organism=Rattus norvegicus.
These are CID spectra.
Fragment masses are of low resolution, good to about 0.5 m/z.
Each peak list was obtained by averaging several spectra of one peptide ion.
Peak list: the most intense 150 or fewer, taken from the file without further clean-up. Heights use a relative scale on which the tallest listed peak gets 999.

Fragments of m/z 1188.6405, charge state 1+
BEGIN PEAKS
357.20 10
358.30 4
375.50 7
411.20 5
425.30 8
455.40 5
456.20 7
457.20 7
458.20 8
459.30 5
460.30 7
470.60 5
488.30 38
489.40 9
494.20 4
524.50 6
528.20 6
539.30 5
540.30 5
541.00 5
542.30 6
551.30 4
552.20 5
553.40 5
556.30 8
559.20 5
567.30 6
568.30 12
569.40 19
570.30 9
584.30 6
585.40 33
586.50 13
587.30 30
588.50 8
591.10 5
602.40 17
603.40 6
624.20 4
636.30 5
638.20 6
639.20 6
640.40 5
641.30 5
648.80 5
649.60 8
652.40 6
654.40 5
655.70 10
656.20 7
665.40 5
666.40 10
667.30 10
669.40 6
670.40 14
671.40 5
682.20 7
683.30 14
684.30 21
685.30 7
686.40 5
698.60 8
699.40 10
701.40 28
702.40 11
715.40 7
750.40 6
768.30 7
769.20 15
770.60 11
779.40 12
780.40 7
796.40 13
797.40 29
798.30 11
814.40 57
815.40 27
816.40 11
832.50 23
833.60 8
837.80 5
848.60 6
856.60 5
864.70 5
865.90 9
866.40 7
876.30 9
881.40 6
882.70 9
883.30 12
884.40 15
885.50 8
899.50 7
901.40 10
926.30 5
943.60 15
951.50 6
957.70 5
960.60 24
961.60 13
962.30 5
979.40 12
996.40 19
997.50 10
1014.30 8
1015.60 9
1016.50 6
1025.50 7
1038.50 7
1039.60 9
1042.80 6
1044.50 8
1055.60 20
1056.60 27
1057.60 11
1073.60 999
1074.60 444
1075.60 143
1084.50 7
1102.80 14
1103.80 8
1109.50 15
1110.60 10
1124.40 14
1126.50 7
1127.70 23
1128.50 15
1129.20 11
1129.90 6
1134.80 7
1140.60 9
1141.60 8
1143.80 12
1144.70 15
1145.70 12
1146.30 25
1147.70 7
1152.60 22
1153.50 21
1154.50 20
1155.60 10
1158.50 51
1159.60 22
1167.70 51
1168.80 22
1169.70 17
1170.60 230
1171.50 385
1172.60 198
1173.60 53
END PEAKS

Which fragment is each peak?
587.30  b5
832.50  y7
833.60  y7 iso1
1073.60  y9
1074.60  y9 iso1
1170.60  precursor-H2O

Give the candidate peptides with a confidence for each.
DLQMVNISLR, very high, 99%

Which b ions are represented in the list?
b5.

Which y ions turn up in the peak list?
y7 and y9.

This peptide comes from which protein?
Prohibitin-2 (Phb2, Q5XIH7), residues 98 to 107.

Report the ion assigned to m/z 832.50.
The peak at m/z 832.50 comes from y7, that is, the last 7 residues (MVNISLR), charge 1+.